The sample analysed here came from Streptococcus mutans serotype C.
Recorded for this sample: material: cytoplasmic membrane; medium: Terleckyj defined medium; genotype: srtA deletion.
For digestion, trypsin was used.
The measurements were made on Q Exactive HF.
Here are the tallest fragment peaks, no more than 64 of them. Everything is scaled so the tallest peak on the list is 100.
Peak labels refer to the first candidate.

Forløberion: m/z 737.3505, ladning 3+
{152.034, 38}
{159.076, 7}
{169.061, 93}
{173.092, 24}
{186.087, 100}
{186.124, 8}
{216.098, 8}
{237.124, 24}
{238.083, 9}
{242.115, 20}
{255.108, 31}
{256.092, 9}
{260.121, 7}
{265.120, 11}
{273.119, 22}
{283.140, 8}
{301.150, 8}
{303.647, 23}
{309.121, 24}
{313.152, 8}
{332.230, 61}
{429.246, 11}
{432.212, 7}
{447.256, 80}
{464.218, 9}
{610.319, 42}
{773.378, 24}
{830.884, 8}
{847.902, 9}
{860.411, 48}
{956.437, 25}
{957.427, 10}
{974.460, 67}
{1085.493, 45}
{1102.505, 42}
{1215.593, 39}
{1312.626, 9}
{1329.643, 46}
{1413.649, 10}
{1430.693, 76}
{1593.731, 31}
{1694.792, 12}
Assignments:
* 186.087 = b2
* 169.061 = b2-17
* 447.256 = y4
* 1430.693 = y12
* 974.460 = y8
* 332.230 = y3
* 860.411 = y7
* 1329.643 = y11
* 1085.493 = y9-17
* 610.319 = y5
* 1102.505 = y9
* 1215.593 = y10
* 1593.731 = y13
* 255.108 = b3-18
* 956.437 = y8-18
* 773.378 = y6
* 173.092 = AT internal
* 237.124 = TY-28 internal
* 273.119 = b3
* 1694.792 = y14
* 265.120 = TY internal
* 429.246 = y4-18
* 957.427 = y8-17
* 1413.649 = y12-17
* 847.902 = y14^2
* 1312.626 = y11-17
* 256.092 = b3-17
* 216.098 = QS internal
* 186.124 = GK internal
* 301.150 = N(deam)GK internal
* 159.076 = SA internal
Peptide call: GQSATATYTNLQNSYYN(deam)GKK
Match confidence: firm, 99%
Close rivals: none
Chemical formula: C95H144N26O35
Monoisotopic mass: 2209.0287 Da
Mass error: +0.4 ppm
Share of listed intensity explained: 86%
Bonds covered: 14 of 19